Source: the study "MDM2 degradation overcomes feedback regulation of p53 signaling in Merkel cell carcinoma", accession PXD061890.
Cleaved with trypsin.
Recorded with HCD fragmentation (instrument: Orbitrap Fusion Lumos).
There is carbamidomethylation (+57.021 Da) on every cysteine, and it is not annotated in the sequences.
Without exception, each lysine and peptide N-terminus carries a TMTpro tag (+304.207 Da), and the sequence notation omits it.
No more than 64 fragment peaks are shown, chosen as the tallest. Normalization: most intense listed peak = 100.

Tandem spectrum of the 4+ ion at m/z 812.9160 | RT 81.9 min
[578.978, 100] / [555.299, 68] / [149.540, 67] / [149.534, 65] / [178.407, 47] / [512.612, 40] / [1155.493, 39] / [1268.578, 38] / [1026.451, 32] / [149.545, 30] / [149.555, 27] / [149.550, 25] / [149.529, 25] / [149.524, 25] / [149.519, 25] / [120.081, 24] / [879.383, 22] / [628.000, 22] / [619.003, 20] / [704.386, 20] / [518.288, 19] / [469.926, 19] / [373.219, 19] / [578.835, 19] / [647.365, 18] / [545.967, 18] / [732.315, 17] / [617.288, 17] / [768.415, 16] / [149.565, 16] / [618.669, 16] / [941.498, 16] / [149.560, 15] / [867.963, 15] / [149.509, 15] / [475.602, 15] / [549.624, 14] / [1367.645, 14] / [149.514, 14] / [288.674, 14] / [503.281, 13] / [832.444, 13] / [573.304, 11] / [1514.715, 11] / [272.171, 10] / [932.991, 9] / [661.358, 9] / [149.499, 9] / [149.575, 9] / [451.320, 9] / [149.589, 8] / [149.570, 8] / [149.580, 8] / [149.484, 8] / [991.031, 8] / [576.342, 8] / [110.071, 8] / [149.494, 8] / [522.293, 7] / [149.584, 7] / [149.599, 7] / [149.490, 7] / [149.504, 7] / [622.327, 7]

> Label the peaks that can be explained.
y2 +PR = 272.171 | y3 +T = 373.219 | y5 +ED = 617.288 | y6 +D = 732.315 | y7 +F = 879.383 | y8 +F = 1026.451 | y9 +E = 1155.493 | y10 +I = 1268.578 | y11 +V = 1367.645 | y12 +F = 1514.715 | b2 +RD = 576.342 | b2^2 = 288.674 | b6^2 = 522.293 | b7^2 +L = 578.835 | b8^2 +H = 647.365 | b9^2 +N = 704.386 | b9^3 = 469.926 | b10^2 +Q = 768.415 | b10^3 = 512.612 | b11^2 +Q = 832.444 | b11^3 = 555.299 | b12^2 +A = 867.963 | b12^3 = 578.978 | b13^2 +F = 941.498 | b13^3 = 628.000 | b14^2 +V = 991.031 | b13-NH3^2 = 932.991 | imm H = 110.071 | imm F = 120.081

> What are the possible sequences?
{"RDPQELLHNQQAFVIEFFDEDTPR": 0.99}